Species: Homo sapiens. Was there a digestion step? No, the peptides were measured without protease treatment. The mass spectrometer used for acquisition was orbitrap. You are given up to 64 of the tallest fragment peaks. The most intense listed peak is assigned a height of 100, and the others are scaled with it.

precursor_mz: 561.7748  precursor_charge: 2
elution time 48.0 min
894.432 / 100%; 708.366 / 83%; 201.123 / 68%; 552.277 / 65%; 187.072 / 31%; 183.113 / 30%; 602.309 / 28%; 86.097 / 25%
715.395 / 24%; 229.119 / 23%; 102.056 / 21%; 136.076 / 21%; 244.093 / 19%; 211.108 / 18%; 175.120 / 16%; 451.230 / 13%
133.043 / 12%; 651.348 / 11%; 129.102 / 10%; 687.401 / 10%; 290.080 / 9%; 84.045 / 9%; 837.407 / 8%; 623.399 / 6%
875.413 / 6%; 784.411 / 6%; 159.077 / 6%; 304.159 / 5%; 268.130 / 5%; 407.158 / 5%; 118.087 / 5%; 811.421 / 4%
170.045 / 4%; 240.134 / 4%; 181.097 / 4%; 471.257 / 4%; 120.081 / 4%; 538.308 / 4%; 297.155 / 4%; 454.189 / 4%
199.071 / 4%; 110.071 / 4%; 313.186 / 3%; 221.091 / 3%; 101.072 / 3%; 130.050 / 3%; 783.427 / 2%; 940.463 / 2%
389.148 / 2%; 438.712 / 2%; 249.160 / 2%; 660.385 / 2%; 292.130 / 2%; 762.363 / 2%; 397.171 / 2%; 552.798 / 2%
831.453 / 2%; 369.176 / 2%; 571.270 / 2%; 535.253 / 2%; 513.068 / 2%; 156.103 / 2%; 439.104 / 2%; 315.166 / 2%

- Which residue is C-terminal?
  Arginine, i.e. R.

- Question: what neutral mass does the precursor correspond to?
  The m/z less the proton mass (1.00728), all multiplied by 2, is 1121.535 Da.

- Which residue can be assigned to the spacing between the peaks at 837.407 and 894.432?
  Peak-to-peak difference 57.025; matches glycine (G), residue mass 57.021.

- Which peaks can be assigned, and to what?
  175.120  y1
304.159  y2
451.230  y3
552.277  y4
651.348  y5
708.366  y6
837.407  y7
894.432  y8
229.119  b2
571.270  b6
535.253  y4-NH3
438.712  y8-H2O²⁺
211.108  b2-H2O
268.130  b3-H2O
397.171  b4-H2O
454.189  b5-H2O
102.056  a1
201.123  a2
159.077  internal GE-CO
187.072  internal GE
244.093  internal GEG
84.045  imm. E-H2O
120.081  imm. F

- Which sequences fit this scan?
  1) EVGEGVTFER: very strong